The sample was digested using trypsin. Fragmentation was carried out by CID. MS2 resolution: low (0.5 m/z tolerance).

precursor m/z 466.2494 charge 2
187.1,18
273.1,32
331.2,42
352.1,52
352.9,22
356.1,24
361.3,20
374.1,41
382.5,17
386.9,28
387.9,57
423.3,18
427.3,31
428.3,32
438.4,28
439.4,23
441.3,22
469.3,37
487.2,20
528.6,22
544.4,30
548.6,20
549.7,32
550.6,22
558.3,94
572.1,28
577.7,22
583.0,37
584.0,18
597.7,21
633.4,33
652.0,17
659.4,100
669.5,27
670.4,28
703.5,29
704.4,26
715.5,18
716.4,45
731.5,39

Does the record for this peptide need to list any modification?
Yes. Mods: formylation on the N-terminus.

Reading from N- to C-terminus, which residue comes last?
That is lysine (K).

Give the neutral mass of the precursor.
930.484 Da, where the mass equals 2 times (m/z − 1.00728).

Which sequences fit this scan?
[+27.9949]-MLTINPSK, fairly high

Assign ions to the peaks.
  273.1 b2
  331.2 y3
  356.1 b3-18
  374.1 b3
  386.9 y7(2+)
  487.2 b4
  558.3 y5
  659.4 y6